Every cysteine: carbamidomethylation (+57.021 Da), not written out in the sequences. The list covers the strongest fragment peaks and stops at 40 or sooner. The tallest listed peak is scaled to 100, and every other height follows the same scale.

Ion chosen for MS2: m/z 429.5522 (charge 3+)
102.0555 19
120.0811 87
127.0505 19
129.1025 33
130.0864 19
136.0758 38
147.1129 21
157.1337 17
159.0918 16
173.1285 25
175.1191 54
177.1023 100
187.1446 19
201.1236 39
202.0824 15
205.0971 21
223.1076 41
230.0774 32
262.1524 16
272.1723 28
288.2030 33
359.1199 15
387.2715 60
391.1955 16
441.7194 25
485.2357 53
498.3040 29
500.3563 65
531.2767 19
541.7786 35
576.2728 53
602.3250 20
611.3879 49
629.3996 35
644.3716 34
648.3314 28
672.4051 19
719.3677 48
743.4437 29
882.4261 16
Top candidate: GFISYAEESRK (confidence 0.99)
Chemical formula: C57H87N15O19
Cleavages seen: 6 of 10
Measured neutral mass: 1285.635 Da
Order not shown by the fragments: G1-F2, E7-R10
Peak identities:
m/z 147.1129: y1
m/z 648.3314: y5
m/z 719.3677: y6
m/z 882.4261: y7
m/z 441.7194: y7^2+
m/z 485.2357: y8^2+
m/z 541.7786: y9^2+
m/z 205.0971: b2
m/z 129.1025: y1-H2O
m/z 130.0864: y1-NH3
m/z 177.1023: a2
m/z 102.0555: imm E
m/z 120.0811: imm F
m/z 136.0758: imm Y

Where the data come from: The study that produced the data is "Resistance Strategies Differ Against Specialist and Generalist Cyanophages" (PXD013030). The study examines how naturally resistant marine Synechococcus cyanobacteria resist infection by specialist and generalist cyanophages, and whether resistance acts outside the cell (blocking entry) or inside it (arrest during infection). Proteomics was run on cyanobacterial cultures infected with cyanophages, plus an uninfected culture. Sample details: organism: Synechococcus; treatment: cyanophage infection. The proteins were cleaved with trypsin. The spectra come from Q Exactive, and fragmentation was by HCD.